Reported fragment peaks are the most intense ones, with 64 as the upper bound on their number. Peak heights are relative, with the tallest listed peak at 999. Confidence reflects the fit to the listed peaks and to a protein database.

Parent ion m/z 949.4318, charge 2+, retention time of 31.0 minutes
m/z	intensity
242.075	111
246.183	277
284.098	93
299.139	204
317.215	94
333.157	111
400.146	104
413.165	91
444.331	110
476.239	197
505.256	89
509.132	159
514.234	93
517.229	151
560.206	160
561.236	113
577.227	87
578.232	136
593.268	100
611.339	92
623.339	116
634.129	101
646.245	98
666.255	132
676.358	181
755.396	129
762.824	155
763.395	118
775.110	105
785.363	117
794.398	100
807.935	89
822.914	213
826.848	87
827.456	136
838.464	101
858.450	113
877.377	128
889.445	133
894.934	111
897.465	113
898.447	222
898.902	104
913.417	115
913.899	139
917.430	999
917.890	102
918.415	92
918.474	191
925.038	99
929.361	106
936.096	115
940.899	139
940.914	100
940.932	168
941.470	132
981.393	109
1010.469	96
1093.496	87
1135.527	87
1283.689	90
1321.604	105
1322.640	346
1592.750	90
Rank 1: (cam)-KM(ox)EDSVGC(cam)LETAEEVK, very low
Ion assignments:
  246.183 y2
  333.157 b2
  560.206 b4-NH3
  577.227 b4
  646.245 b5-H2O
  676.358 y6
  826.848 b14(2+)
  917.430 p-CH4SO(2+)
  918.474 y8
  940.914 p-NH3(2+)
  1135.527 y10
  1321.604 y12

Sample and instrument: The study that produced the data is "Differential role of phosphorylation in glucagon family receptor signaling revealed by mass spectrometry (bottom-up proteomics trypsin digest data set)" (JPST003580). Organism: Homo sapiens. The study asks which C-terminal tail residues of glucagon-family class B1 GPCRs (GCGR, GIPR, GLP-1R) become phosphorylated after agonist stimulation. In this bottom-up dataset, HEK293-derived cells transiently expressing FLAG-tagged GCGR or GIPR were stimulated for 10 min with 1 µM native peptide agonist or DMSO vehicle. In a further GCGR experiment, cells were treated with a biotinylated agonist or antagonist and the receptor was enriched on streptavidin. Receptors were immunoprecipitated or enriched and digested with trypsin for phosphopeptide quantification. Recorded for this sample: strain: FreeStyle 293-F; material: cells; treatment: vehicle (DMSO); time: 10 min. The proteins underwent trypsin digestion.